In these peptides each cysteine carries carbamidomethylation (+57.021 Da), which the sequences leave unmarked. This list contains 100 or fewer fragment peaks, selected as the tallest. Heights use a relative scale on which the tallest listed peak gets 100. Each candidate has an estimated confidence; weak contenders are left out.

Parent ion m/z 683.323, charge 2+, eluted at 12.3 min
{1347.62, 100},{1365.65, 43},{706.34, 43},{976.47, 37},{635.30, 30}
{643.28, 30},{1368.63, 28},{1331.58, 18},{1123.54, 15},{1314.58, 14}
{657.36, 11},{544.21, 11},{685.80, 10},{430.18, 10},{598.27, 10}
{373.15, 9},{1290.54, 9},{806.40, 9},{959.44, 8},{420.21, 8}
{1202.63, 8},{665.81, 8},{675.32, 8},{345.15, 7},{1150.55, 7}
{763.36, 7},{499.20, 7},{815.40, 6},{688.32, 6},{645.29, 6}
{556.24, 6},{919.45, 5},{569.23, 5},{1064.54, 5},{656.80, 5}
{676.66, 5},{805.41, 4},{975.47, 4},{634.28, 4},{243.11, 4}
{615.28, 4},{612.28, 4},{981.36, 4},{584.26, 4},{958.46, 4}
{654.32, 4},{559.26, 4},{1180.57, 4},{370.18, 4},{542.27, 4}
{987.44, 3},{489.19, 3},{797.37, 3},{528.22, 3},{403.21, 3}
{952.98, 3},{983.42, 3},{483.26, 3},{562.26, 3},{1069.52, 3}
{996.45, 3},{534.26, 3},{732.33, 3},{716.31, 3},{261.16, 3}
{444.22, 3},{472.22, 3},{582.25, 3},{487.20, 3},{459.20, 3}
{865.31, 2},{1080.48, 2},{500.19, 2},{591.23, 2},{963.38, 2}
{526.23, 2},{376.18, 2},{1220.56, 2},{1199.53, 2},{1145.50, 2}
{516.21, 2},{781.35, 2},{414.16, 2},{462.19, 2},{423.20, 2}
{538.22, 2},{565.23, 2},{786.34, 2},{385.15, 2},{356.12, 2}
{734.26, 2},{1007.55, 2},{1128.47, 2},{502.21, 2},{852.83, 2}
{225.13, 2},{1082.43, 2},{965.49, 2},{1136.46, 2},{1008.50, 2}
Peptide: unassigned
Measured neutral mass: 1364.631 Da

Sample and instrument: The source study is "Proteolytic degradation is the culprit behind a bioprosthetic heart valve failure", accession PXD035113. The origin of the sample is Homo sapiens. Protein cleavage by trypsin. MS used: maXis.